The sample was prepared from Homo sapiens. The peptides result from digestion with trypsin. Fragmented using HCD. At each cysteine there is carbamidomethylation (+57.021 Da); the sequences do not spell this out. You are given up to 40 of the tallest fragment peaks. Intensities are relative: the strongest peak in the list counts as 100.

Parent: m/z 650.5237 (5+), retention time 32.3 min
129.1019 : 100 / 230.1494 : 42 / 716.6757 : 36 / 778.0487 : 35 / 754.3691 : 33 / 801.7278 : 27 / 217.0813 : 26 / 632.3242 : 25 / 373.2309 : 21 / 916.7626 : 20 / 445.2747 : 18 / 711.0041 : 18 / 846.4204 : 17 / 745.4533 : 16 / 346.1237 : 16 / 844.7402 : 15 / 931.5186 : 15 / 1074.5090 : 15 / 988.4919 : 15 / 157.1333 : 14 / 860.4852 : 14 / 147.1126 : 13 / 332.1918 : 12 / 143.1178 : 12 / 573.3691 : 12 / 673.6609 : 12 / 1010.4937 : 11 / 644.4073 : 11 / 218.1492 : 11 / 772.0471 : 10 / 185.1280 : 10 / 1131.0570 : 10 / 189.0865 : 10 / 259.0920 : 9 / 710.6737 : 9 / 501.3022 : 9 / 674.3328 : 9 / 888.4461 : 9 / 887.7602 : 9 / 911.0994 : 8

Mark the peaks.
y1-18 = 129.1019, y1 = 147.1126, internal AI-28 = 157.1333, internal AI = 185.1280, internal SE-28 = 189.0865, internal SE = 217.0813, y2 = 218.1492, b2 = 230.1494, internal EE = 259.0920, y3 = 332.1918, internal SEE = 346.1237, y7^2 = 373.2309, y4 = 445.2747, b5 = 501.3022, y5 = 573.3691, y6 = 644.4073, y18^3 = 673.6609, y19^3 = 716.6757, y7 = 745.4533, y20^3 = 754.3691, y21^3 = 778.0487, y22^3 = 801.7278, y23^3 = 844.7402, b8 = 846.4204, y8 = 860.4852, y24^3 = 887.7602, y16^2 = 888.4461, y25^3 = 916.7626, y9 = 931.5186, b10 = 988.4919, y19^2 = 1074.5090, y20^2 = 1131.0570

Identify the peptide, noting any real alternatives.
1) TKTGISEEAAIEENKRNDDSEADTAKLNAK 0.99

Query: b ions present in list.
b2, b5, b8 and b10.